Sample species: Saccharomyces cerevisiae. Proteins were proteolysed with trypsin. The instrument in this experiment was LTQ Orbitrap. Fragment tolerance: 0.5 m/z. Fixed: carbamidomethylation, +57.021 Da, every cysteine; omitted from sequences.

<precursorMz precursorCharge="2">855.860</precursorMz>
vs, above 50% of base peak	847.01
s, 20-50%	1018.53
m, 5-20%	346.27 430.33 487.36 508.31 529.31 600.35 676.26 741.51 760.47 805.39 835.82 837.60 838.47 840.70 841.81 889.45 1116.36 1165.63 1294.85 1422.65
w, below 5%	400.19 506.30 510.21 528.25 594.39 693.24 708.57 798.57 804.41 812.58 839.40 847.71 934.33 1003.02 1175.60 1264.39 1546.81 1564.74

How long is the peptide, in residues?
Its length is 14 residues.

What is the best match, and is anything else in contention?
QCQEFEECIGGPEK
Confidence in the match: firm, 99%

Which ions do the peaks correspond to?
b(3)-NH3 = 400.19 | y(4) = 430.33 | y(5) = 487.36 | b(4)-H2O = 528.25 | b(4)-NH3 = 529.31 | y(6) = 600.35 | b(5)-NH3 = 676.26 | b(5) = 693.24 | y(7) = 760.47 | b(6)-H2O = 804.41 | b(6)-NH3 = 805.39 | p-H2O 2+ = 847.01 | y(8) = 889.45 | b(7)-NH3 = 934.33 | y(9) = 1018.53 | y(10) = 1165.63 | y(12) = 1422.65 | b(13)-H2O = 1546.81

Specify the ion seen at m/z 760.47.
It is y(7) at m/z 760.47: the last 7 residues (CIGGPEK), charge 1+.